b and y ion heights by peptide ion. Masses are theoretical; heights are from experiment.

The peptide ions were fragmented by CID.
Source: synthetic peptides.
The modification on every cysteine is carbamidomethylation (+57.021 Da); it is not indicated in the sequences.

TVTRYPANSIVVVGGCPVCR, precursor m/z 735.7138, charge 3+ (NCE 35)
[266.139]=1 (y4^2+);
[311.171]=1 (b5^2+);
[335.150]=6 (y2);
[359.698]=1 (b6^2+);
[374.665]=1 (y6^2+);
[395.216]=1 (b7^2+);
[403.176]=2 (y7^2+);
[452.710]=10 (y8^2+);
[458.272]=3 (b4);
[495.754]=2 (b9^2+);
[502.244]=5 (y9^2+);
[531.271]=51 (y4);
[551.778]=2 (y10^2+);
[552.296]=12 (b10^2+);
[601.830]=31 (b11^2+);
[608.320]=5 (y11^2+);
[621.336]=5 (b5);
[651.836]=55 (y12^2+);
[691.301]=34 (y5);
[700.898]=91 (b13^2+);
[718.388]=32 (b6);
[729.409]=5 (b14^2+);
[744.377]=4 (y14^2+);
[748.323]=72 (y6);
[757.920]=13 (b15^2+);
[789.425]=1 (b7);
[792.903]=2 (y15^2+);
[805.344]=100 (y7);
[837.935]=51 (b16^2+);
[874.435]=3 (y16^2+);
[886.462]=2 (b17^2+);
[903.468]=2 (b8);
[904.413]=19 (y8);
[935.996]=13 (b18^2+);
[952.485]=3 (y17^2+);
[990.500]=2 (b9);
[1003.481]=52 (y9);
[1102.550]=6 (y10);
[1103.584]=7 (b10);
[1202.653]=5 (b11);
[1301.721]=4 (b12);
[1302.666]=3 (y12)

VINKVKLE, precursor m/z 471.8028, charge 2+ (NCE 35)
[148.060]=7 (y1);
[213.160]=22 (b2);
[228.152]=5 (b4^2+);
[244.658]=4 (y4^2+);
[261.145]=16 (y2);
[327.203]=8 (b3);
[341.734]=3 (b6^2+);
[365.727]=69 (y6^2+);
[389.239]=29 (y3);
[398.276]=21 (b7^2+);
[422.269]=44 (y7^2+);
[455.298]=14 (b4);
[488.308]=30 (y4);
[554.366]=16 (b5);
[616.403]=18 (y5);
[682.461]=11 (b6);
[730.446]=100 (y6);
[795.545]=12 (b7);
[843.530]=5 (y7)

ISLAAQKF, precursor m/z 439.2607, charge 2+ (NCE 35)
[166.086]=31 (y1);
[201.123]=47 (b2);
[282.661]=14 (y5^2+);
[294.181]=17 (y2);
[314.207]=8 (b3);
[339.203]=25 (y6^2+);
[356.721]=33 (b7^2+);
[382.719]=14 (y7^2+);
[385.245]=36 (b4);
[422.240]=44 (y3);
[456.282]=6 (b5);
[493.277]=64 (y4);
[564.314]=86 (y5);
[584.340]=19 (b6);
[677.398]=100 (y6);
[712.435]=44 (b7);
[764.430]=33 (y7)

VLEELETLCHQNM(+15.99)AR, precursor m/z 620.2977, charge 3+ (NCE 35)
[213.160]=5 (b2);
[342.202]=1 (b3);
[386.680]=1 (y6^2+);
[466.695]=4 (y7^2+);
[471.245]=2 (b4);
[523.237]=3 (y8^2+);
[573.761]=9 (y9^2+);
[584.329]=3 (b5);
[638.282]=12 (y10^2+);
[694.824]=12 (y11^2+);
[713.372]=2 (b6);
[759.345]=19 (y12^2+);
[823.867]=100 (y13^2+);
[880.409]=9 (y14^2+)